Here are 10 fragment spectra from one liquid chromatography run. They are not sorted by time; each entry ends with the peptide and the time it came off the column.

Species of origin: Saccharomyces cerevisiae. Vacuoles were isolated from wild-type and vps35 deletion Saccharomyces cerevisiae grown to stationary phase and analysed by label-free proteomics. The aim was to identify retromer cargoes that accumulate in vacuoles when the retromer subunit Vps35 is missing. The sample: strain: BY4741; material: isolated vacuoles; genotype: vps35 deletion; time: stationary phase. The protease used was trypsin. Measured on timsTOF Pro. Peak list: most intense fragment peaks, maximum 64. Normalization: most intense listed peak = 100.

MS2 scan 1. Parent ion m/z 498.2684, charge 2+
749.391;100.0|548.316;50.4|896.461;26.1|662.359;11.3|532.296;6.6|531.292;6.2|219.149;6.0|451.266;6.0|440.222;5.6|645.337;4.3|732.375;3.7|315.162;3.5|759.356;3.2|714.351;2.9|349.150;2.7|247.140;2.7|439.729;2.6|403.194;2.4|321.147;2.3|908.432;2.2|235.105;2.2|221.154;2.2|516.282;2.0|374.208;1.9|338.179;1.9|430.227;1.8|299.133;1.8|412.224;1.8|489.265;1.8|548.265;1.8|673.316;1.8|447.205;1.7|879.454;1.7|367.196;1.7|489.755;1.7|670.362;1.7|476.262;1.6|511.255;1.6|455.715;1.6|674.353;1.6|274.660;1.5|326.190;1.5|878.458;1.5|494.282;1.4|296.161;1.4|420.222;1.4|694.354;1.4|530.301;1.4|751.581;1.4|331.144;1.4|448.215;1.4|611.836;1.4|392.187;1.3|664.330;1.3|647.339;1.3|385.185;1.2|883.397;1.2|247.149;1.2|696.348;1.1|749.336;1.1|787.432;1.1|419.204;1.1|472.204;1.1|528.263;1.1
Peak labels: y2 338.18; y3 451.27; y4 548.32; y4^2 274.66; y5 662.36; y6 749.39; y7 896.46; b2 247.14; b4 448.22; y4-NH3 531.29; y5-NH3 645.34; y6-NH3 732.38; y7-H2O 878.46; y7-H2O^2 439.73; y7-NH3^2 440.22; a2 219.15; a4 420.22; precursor-H2O^2 489.27; precursor-NH3^2 489.76; int(FS) 235.11; int(SNP) 299.13; int(FSN) 349.15; int(PLY) 374.21; y7-H2O M+1 879.45
Assignment: VFSNPLYR
Est. probability: 99%
RT (min): 15.4

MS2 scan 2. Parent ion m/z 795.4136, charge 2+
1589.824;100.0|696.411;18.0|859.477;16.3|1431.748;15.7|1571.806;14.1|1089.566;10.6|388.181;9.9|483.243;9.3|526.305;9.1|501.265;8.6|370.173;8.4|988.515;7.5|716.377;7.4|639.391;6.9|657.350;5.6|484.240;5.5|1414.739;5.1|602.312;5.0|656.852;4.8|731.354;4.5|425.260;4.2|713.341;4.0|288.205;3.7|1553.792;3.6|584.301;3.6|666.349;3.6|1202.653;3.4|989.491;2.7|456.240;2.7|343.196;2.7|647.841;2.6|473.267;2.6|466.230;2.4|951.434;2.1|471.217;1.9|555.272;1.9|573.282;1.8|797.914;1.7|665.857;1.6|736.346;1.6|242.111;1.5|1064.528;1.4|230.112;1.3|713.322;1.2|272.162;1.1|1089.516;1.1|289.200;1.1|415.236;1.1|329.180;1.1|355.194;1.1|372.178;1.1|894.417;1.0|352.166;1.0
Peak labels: y2 288.21; y3 425.26; y4 526.31; y5 639.39; y6 696.41; y7 859.48; y8 988.52; y9 1089.57; y10 1202.65; y11^2 665.86; y12 1431.75; y12^2 716.38; b4 388.18; b5 501.27; b6 602.31; b7 731.35; b8 894.42; b9 951.43; b10 1064.53; y11-H2O^2 656.85; y11-NH3^2 657.35; y12-NH3 1414.74; b3-H2O 242.11; b4-H2O 370.17; b5-NH3 484.24; b6-H2O 584.30; b7-H2O 713.34; a5 473.27; precursor 1589.82; int(TQ) 230.11; int(TQL) 343.20
Assignment: SATQLTEYGLTHLR
Est. probability: 99%
RT (min): 15.9

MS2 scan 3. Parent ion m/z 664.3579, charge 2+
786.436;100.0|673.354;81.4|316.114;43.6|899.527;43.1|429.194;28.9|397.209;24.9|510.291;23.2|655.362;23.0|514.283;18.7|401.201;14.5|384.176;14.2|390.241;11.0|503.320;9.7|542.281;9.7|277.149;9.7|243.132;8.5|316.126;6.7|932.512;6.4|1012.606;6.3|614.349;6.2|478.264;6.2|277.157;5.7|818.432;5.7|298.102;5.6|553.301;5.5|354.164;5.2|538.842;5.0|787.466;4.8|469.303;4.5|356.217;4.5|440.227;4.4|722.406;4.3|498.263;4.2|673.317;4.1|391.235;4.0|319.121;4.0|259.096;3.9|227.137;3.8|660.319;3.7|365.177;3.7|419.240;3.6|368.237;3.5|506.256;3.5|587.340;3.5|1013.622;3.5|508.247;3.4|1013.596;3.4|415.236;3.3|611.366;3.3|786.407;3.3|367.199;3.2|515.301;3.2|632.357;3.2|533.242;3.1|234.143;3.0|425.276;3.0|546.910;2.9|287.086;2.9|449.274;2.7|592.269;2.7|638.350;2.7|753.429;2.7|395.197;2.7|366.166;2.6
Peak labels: y2 234.14; y3 397.21; y4 510.29; y5 673.35; y6 786.44; y7 899.53; y8 1012.61; b3 316.11; b4 429.19; b5 542.28; b6 655.36; b7 818.43; b3-H2O 298.10; a4 401.20; a5 514.28; int(EL) 243.13; int(LY) 277.16; int(ELL) 356.22; int(ELLL) 469.30; int(LLLY) 503.32; int(LYLY) 553.30
Assignment: GEELLLYLYSK
Est. probability: 99%
RT (min): 22.1

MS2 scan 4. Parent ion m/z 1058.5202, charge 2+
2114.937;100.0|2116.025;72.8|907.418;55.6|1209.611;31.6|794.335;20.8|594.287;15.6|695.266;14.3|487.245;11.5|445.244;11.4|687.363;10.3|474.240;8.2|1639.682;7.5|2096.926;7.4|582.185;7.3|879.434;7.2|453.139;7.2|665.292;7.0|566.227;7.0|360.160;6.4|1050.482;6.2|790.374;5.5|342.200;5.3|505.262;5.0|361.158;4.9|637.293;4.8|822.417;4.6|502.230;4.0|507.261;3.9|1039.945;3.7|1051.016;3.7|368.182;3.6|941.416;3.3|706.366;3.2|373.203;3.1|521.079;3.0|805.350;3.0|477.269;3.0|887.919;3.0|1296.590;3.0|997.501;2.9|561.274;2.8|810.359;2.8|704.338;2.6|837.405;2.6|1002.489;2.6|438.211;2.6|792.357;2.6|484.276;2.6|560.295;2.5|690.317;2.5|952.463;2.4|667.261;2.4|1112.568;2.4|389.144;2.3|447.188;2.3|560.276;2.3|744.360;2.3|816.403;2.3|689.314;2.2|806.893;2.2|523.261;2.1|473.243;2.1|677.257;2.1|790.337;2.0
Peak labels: y3 373.20; y4 487.25; y6 687.36; y11 1209.61; y15^2 887.92; b3 342.20; b4 505.26; b5 665.29; b6 794.34; b7 907.42; y9-H2O 997.50; a4 477.27; precursor 2116.03; int(EYC(cam)) 453.14; int(YC(cam)EL) 566.23; int(EYC(cam)E) 582.19
Assignment: IVEYC(cam)ELPPEAQSINPEK
Est. probability: 99%
RT (min): 16.6

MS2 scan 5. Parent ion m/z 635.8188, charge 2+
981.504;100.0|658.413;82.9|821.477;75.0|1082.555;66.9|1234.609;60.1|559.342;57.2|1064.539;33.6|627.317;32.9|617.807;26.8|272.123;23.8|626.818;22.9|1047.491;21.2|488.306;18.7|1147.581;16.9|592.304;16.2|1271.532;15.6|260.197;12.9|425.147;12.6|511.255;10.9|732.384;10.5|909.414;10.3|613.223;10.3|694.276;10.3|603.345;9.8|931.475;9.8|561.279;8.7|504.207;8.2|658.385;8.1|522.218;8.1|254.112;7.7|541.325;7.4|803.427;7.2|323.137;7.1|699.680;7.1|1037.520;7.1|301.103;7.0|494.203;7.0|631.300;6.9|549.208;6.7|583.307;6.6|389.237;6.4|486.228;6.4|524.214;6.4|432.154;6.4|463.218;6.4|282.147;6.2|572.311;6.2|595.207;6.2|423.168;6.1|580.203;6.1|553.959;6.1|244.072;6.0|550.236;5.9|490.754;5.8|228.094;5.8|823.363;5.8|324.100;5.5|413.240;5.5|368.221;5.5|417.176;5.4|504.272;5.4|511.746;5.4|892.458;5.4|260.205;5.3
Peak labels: y2 260.20; y4 488.31; y5 559.34; y6 658.41; y7 821.48; y8 981.50; y9 1082.56; y10^2 592.30; b5 613.22; y5-H2O 541.33; y9-H2O 1064.54; y10-H2O^2 583.31; b3-H2O 272.12; b4-H2O 432.15; b6-H2O 694.28; precursor-H2O^2 626.82; int(C(cam)Y) 324.10; int(AEVI) 413.24; int(C(cam)YV) 423.17; int(TC(cam)Y) 425.15; int(YVAE) 463.22; int(C(cam)YVA) 494.20; int(TC(cam)YV) 524.21; precursor-H2O^2 M+1 627.32
Assignment: STTC(cam)YVAEVIK
Est. probability: 99%
RT (min): 15.2

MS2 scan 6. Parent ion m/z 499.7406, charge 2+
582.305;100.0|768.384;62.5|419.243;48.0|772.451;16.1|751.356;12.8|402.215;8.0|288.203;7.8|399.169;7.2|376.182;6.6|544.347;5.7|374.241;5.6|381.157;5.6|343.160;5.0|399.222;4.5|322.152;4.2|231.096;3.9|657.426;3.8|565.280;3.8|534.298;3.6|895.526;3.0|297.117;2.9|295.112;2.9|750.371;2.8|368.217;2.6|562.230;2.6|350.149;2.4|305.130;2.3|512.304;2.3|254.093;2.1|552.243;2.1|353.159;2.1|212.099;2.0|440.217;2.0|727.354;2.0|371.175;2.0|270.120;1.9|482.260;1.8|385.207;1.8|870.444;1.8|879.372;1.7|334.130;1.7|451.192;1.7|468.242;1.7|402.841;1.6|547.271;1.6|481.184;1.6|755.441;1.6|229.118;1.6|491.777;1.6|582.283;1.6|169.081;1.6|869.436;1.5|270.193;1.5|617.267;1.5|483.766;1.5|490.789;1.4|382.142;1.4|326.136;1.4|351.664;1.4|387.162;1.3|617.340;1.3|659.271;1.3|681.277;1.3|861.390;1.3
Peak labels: y2 288.20; y3 419.24; y4 582.31; y5 768.38; y6 869.44; b2 231.10; y2-H2O 270.19; y3-NH3 402.22; y4-NH3 565.28; y5-NH3 751.36; y5-NH3^2 376.18; b3-H2O 399.17; b4-H2O 562.23; int(YM) 295.11; int(WY-CO) 322.15; int(WY) 350.15
Assignment: ETWYMLR
Est. probability: 99%
Looks chimeric with: NIDIGLLNK, charge 2, m/z 500.29; its peaks: b3 343.16; y3 374.24; y5 544.35; y6 657.43; y7 772.45
RT (min): 17.9

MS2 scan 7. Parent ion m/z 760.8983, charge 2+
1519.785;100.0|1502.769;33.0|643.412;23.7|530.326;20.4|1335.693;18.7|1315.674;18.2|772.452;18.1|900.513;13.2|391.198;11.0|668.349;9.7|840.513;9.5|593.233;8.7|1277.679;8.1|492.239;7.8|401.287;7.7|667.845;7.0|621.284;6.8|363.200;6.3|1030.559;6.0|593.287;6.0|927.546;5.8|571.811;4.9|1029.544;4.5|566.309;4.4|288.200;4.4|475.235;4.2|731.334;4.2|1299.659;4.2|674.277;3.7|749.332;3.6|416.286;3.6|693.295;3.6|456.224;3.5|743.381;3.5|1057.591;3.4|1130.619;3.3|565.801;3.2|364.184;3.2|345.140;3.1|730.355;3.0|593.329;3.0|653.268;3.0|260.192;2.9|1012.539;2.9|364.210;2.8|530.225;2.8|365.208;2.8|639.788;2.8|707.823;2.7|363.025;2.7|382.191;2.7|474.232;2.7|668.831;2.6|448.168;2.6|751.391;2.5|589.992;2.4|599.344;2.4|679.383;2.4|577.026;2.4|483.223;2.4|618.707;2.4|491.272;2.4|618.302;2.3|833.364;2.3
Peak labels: y2 288.20; y3 401.29; y4 530.33; y5 643.41; y6 772.45; y7 900.51; y8 1029.54; y9 1130.62; y9^2 565.80; y10 1277.68; y11^2 667.85; b4 391.20; b5 492.24; b6 621.28; b7 749.33; y8-NH3 1012.54; b5-H2O 474.23; b7-H2O 731.33; a4 363.20; a6 593.29; y11^2 M+1 668.35
Assignment: SVGFTEQEIELLR
Est. probability: 99%
RT (min): 20.4

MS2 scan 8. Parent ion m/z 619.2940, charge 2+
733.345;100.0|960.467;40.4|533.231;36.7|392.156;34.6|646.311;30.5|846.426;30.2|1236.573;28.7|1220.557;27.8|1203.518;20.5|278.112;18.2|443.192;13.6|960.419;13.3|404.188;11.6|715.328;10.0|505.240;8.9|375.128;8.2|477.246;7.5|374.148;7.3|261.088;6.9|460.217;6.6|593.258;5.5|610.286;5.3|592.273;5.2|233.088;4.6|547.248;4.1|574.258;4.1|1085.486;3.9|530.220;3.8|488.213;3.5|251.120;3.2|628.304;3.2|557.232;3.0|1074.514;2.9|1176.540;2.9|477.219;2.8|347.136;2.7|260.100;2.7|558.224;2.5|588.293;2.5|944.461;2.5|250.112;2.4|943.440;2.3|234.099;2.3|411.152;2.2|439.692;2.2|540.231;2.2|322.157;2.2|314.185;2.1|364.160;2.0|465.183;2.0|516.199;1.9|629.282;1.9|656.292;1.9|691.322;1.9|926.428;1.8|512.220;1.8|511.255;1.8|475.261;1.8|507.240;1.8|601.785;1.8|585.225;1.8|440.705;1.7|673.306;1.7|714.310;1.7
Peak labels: y3 404.19; y4 533.23; y5 646.31; y6 733.35; y7 846.43; y8 960.47; y9 1074.51; b2 278.11; b3 392.16; b4 505.24; b5 592.27; y4-NH3 516.20; y5-H2O 628.30; y5-NH3 629.28; y6-H2O 715.33; y8-NH3 943.44; b2-H2O 260.10; b2-NH3 261.09; b3-H2O 374.15; b3-NH3 375.13; b4-NH3 488.21; b5-H2O 574.26; a3 364.16; a4 477.25; precursor-H2O^2 610.29
Assignment: YNNLSLENDR
Est. probability: 99%
RT (min): 11.3

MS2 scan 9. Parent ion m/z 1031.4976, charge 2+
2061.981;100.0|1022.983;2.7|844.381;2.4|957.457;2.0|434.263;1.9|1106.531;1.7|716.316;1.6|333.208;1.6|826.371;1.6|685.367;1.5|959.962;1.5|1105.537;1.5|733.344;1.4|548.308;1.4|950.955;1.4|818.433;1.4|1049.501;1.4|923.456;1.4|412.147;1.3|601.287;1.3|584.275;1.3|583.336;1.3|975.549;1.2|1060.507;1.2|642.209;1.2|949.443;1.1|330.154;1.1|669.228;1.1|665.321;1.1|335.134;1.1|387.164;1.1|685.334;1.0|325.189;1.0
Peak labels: y3 333.21; y4 434.26; y5 548.31; y6 685.37; y10 1105.54; b4 387.16; b6 601.29; b7 716.32; b8 844.38; b9 957.46; y12-NH3^2 665.32; y17-NH3^2 950.96; b6-NH3 584.28; b8-H2O 826.37; b18-H2O^2 949.44; precursor-NH3^2 1022.98; precursor 2061.98
Assignment: GSNQTIDQLGDTFHNTSVK
Est. probability: 99%
RT (min): 14.7

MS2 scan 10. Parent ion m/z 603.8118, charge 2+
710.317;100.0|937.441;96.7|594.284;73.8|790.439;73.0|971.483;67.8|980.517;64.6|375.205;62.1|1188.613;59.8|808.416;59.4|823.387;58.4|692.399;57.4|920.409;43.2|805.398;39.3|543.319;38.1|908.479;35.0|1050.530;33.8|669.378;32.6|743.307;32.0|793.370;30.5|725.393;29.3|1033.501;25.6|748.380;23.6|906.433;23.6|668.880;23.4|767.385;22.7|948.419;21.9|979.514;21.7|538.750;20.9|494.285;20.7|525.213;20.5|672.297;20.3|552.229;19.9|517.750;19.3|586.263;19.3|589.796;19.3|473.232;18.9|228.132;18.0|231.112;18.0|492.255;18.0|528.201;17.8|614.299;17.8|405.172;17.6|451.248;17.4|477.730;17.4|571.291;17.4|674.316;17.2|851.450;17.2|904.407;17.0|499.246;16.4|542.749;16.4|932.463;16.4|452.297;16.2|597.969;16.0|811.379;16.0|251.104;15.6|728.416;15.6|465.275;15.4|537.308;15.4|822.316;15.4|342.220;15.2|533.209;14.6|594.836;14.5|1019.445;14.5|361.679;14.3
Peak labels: y3 375.21; y6 710.32; y7 823.39; y8 937.44; y9 1050.53; y7-H2O 805.40; y8-NH3 920.41; y9-NH3 1033.50
Assignment: GVINLDGYPMK
Est. probability: 99%
RT (min): 17.5